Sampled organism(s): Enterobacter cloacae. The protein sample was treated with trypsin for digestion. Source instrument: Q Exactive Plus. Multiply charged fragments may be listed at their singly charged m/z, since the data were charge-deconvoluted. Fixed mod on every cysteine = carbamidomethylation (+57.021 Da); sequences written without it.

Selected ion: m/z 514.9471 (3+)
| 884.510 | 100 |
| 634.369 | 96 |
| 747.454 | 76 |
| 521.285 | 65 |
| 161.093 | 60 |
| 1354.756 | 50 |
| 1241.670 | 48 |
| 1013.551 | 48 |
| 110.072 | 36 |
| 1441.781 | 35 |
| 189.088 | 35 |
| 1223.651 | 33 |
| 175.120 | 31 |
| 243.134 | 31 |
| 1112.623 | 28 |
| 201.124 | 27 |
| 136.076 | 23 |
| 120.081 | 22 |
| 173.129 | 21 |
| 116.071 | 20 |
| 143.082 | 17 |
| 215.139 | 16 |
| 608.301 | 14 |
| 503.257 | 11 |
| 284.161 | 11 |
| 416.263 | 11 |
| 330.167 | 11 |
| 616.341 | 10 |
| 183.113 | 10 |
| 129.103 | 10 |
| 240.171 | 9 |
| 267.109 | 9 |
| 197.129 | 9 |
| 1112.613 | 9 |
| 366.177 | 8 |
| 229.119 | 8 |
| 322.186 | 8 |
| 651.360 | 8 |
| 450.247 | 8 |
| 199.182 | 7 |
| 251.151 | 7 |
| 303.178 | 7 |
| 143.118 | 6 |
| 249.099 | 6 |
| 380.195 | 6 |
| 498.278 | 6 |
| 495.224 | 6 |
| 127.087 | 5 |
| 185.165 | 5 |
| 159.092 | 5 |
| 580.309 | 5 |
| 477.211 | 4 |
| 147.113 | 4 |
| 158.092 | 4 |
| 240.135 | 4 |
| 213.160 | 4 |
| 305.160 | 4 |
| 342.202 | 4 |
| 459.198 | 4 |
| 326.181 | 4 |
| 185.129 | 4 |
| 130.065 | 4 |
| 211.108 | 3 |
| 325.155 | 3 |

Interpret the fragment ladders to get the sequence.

Precursor m/z 514.9471 at 3+ works out to 1541.819 Da neutral mass.

y-ion series, C-terminus onward, starting at 19.018 (water plus a proton):
y1 175.120: +156.102 = R
y2 322.186: +147.066 = F
y3 450.247: +128.061 = Q
y4 521.285: +71.038 = A
y5 634.369: +113.084 = L/I
y6 747.454: +113.085 = L/I
y7 884.510: +137.056 = H
y8 1013.551: +129.041 = E
y9 1112.623: +99.072 = V
y10 1241.670: +129.047 = E
y11 1354.756: +113.086 = L/I
y12 1441.781: +87.025 = S
From the end of the y ladder to the whole peptide (MH+): 101.05 = T

Match = TSLEVEHLLAQFR, mass (calc.) = 1541.820 Da. Caveat: nothing in these steps tells L from I.

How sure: almost certain, 99%
Explained peaks: immonium H (110.072) | immonium F (120.081) | y1-NH3+ (158.092) | a2+ (161.093) | int. SL-CO (173.129) | y1+ (175.120) | int. SL-H2O (183.113) | int. LA (185.129) | b2+ (189.088) | int. SL (201.124) | int. EV-H2O (211.108) | int. LE-CO (215.139) | int. EV (229.119) | int. LE (243.134) | int. EH-H2O (249.099) | int. HL (251.151) | int. EH (267.109) | b3-H2O+ (284.161) | y2-NH3+ (305.160) | y2+ (322.186) | int. SLE (330.167) | int. LEV (342.202) | int. VEH (366.177) | int. EHL (380.195) | y3+ (450.247) | int. EVEH (495.224) | y8-H2O++ (498.278) | y4+ (521.285) | y5+ (634.369) | y6+ (747.454) | y7+ (884.510) | y8+ (1013.551) | y9+ (1112.623) | y10-H2O+ (1223.651) | y10+ (1241.670) | y11+ (1354.756) | y12+ (1441.781)